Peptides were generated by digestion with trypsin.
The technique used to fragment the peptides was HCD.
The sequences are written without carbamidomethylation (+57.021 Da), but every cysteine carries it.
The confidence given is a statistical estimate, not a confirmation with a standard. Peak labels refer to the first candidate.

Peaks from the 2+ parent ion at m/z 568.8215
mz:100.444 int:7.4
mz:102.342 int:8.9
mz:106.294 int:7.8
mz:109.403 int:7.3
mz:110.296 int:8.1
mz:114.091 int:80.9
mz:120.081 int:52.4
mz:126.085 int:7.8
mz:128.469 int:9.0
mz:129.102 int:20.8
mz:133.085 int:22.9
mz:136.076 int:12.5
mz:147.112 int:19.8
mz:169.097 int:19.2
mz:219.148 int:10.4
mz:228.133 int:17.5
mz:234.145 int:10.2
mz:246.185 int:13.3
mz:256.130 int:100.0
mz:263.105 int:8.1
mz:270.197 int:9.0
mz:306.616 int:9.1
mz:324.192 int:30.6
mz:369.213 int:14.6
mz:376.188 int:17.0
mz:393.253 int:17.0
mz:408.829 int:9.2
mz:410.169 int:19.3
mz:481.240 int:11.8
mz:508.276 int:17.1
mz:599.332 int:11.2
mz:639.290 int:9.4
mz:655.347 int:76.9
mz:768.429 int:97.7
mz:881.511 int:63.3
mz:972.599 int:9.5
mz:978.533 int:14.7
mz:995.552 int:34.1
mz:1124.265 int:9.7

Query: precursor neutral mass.
1135.628 Da, found by subtracting 1.00728 from the m/z and multiplying the difference by 2.

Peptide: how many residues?
Length: 9 residues.

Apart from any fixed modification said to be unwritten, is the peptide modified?
Yes, the peptide has acetylation on the N-terminus.

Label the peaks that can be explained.
114.091 is a1 | 120.081 is imm. F | 129.102 is y1-H2O | 147.112 is y1 | 228.133 is a2 | 246.185 is y2 | 256.130 is b2 | 369.213 is b3 | 376.188 is LFD internal | 393.253 is y3 | 410.169 is FDF internal | 508.276 is y4 | 655.347 is y5 | 768.429 is y6 | 881.511 is y7 | 978.533 is y8-NH3 | 995.552 is y8

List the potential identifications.
[Acetyl]-VNILFDFVK (very high, 99%)

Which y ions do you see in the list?
y1, y2, y3, y4, y5, y6, y7 and y8.

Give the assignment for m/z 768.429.
At m/z 768.429: y6, corresponding to the last 6 residues (LFDFVK), charge 1+.

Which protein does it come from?
Eukaryotic translation initiation factor 5 (EIF5, P55010), residues 240 to 248.

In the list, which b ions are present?
b2 and b3.